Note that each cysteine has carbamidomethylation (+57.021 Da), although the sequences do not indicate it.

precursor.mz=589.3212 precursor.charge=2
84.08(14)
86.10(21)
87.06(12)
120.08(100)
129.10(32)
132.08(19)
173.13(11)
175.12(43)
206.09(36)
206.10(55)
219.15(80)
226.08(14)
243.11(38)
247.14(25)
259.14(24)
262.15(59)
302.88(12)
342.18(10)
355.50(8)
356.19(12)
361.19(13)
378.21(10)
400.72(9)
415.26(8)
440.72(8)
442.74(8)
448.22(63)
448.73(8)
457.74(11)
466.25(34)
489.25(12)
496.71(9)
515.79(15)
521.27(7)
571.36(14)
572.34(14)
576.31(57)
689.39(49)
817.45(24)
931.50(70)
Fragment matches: 84.08 = immonium K-NH3, 86.10 = immonium L/I, 87.06 = immonium N, 120.08 = immonium F, 175.12 = y1, 219.15 = a2, 243.11 = internal-NQ, 247.14 = b2, 262.15 = y2, 342.18 = internal-VNQ, 356.19 = internal-NQL, 361.19 = b3, 400.72 = y7-NH3²⁺, 448.22 = y4, 457.74 = y8-NH3²⁺, 466.25 = y8²⁺, 489.25 = b4, 515.79 = y9²⁺, 576.31 = y5, 689.39 = y6, 817.45 = y7, 931.50 = y8
Best hit: FVNQLKGESR, 99%
Mods: none | Error: +2.3 ppm | Explained intensity: 72% | Backbone bonds with an ion: 8 of 9 | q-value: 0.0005 | Organism: Mus musculus | Observed mass: 1176.628 Da | Residues the ladder does not order: G7-E8

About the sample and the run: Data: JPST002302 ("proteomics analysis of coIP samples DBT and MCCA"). The analysed material came from Mus musculus. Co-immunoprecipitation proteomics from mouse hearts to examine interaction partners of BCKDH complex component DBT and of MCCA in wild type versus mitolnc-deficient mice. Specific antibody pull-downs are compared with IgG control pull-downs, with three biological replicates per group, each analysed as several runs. Recorded for this sample: treatment: IgG control pull-down. The proteins had been digested by trypsin. Note that the data were acquired on Q Exactive with HCD fragmentation.